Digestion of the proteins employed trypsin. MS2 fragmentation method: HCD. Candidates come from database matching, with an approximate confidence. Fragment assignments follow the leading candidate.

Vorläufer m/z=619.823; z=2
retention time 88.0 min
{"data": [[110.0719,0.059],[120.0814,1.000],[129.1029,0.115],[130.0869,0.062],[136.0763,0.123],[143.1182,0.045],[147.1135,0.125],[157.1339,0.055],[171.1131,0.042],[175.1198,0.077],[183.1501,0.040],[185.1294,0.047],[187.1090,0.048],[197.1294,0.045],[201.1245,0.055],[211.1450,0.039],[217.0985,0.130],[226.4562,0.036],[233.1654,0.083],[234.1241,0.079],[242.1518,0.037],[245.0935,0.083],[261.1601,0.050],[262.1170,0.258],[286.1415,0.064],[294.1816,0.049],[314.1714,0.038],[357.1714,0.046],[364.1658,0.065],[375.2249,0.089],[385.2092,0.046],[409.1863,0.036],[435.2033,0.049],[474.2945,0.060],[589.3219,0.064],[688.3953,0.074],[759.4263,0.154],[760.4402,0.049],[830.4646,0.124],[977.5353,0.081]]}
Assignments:
* 147.1135 = y1
* 375.2249 = y3
* 474.2945 = y4
* 589.3219 = y5
* 688.3953 = y6
* 759.4263 = y7
* 830.4646 = y8
* 977.5353 = y9
* 262.1170 = b2
* 409.1863 = b3
* 129.1029 = y1-H2O
* 130.0869 = y1-NH3
* 245.0935 = b2-NH3
* 234.1241 = a2
* 143.1182 = internal AV-CO
* 171.1131 = internal AV
* 242.1518 = internal AAV
* 286.1415 = internal AVD
* 314.1714 = internal VDV
* 385.2092 = internal AVDV
* 120.0814 = immonium F
Possible identities: {"FNFAAVDVLDK": "confident, 99%"}
Modifications: none
Molecular formula: C58H87N13O17
Matched intensity: 70%
Cleavages seen: 8 of 10
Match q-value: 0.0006
Residues the ladder does not order: F1-N2, L9-D10